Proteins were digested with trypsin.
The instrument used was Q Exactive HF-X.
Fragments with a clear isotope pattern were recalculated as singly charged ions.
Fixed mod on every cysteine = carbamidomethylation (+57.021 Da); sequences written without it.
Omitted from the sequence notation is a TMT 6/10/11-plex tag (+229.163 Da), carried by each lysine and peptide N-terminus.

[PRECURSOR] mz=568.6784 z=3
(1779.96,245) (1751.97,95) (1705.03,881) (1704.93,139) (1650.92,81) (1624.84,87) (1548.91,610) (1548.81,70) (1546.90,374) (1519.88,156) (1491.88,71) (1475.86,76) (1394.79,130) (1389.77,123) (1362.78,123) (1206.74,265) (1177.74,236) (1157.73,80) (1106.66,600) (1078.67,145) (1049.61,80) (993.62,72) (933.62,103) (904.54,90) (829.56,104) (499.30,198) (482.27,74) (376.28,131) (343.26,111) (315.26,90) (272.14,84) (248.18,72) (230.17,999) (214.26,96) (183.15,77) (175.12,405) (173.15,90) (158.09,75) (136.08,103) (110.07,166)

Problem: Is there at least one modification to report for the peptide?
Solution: Negative.

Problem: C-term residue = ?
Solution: It is arginine (R).

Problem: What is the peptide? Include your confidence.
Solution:
- IEKYNVPLNR | very high, 99%

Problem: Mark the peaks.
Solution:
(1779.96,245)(none) (1751.97,95)(none) (1705.03,881)(none) (1704.93,139)(none) (1650.92,81)(none) (1624.84,87)(none) (1548.91,610)(none) (1548.81,70)(none) (1546.90,374)(none) (1519.88,156)(none) (1491.88,71)(none) (1475.86,76)(none) (1394.79,130)(none) (1389.77,123)(none) (1362.78,123)(none) (1206.74,265)(none) (1177.74,236)(none) (1157.73,80)(none) (1106.66,600)(b5) (1078.67,145)(a5) (1049.61,80)(none) (993.62,72)(none) (933.62,103)(none) (904.54,90)(none) (829.56,104)(b3) (499.30,198)(y4) (482.27,74)(y4-NH3) (376.28,131)(none) (343.26,111)(b1) (315.26,90)(a1) (272.14,84)(y2-NH3) (248.18,72)(none) (230.17,999)(tag ion) (214.26,96)(none) (183.15,77)(none) (175.12,405)(y1) (173.15,90)(none) (158.09,75)(y1-NH3) (136.08,103)(Y immonium) (110.07,166)(none)